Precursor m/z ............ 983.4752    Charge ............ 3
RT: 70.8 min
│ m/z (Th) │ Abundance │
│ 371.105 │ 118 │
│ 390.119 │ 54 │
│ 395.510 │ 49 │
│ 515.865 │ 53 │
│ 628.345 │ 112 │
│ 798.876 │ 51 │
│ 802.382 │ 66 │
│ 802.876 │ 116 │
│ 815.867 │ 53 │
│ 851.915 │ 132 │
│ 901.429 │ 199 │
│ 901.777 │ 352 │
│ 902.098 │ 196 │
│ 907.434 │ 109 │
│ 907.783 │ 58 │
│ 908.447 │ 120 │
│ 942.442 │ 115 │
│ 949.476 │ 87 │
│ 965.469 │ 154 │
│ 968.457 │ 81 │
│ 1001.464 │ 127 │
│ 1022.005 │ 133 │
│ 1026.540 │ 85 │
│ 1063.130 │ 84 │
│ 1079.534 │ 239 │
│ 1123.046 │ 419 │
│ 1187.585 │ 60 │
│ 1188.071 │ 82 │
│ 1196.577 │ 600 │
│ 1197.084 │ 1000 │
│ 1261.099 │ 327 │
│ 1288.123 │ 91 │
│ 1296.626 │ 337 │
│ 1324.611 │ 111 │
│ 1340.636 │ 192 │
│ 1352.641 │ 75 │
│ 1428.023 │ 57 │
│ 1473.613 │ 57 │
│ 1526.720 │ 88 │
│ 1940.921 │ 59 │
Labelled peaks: 1324.61 [y_12], 802.38 [y_15 2+ +AHA], 851.92 [y_16 2+ +V], 908.45 [y_17 2+ +L], 965.47 [y_18 2+ +N], 1022.01 [y_19 2+ +L], 1079.53 [y_20 2+ +D], 1123.05 [y_21 2+ +S], 1196.58 [y_22 2+ +F], 1261.10 [y_23 2+ +E], 1296.63 [y_24 2+ +A], 907.43 [y_25 3+ +Q], 1187.59 [y_22-H2O 2+], 1188.07 [y_22-NH3 2+], 1288.12 [y_24-NH3 2+], 1001.46 [b_9-H2O], 1197.08 [y_22 2+ 13C]
Top candidate: VEQAEFSDLNLVAHAN[+0.9840]GGFSVDMEVLR - 40%; or other - 60%
Measured neutral mass: 2947.404 Da

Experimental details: Sample species: Homo sapiens. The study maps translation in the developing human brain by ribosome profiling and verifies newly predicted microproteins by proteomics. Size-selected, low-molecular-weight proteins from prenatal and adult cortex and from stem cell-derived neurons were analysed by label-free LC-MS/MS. Recorded for this sample: material: cerebral cortex; time: adult. Digestion protease: trypsin. Fragmentation: CID; instrument: LTQ Orbitrap Velos.